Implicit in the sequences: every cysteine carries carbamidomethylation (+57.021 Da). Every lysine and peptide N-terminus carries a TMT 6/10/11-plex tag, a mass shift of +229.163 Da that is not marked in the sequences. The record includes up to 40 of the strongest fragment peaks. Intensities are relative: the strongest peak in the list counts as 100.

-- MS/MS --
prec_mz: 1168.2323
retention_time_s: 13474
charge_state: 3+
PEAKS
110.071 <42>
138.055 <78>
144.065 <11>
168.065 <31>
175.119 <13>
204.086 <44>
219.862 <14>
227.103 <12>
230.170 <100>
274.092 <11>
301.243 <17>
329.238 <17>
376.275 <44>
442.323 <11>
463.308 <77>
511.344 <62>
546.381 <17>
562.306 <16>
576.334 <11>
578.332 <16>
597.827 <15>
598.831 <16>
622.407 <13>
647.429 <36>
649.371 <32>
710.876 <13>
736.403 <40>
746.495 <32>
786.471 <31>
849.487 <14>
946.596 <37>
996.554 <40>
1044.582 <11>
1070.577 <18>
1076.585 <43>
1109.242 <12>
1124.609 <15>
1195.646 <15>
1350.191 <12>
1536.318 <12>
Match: VLS[Phospho]PLRS[Phospho]PPLLGSES[Phospho]PYEDFLSADSK
Posterior probability: 60%
Also possible: VLS[Phospho]PLRS[Phospho]PPLLGS[Phospho]ESPYEDFLSADSK (10%); VLS[Phospho]PLRS[Phospho]PPLLGSESPY[Phospho]EDFLSADSK (5%); another sequence or form (25%)
Measured neutral mass: 3501.675 Da
What each peak is (first sequence): 230.170 = intact tag; 301.243 = a1+; 329.238 = b1+; 376.275 = y1+; 442.323 = b2+; 463.308 = y2+; 511.344 = b3-H3PO4+; 578.332 = y3+; 649.371 = y4+; 736.403 = y5+; 849.487 = y6+; 996.554 = y7+; 1044.582 = b7-H3PO4+

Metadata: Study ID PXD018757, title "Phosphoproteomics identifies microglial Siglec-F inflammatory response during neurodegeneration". The sample comes from Mus musculus. Digest: trypsin. Fragmentation was done with HCD.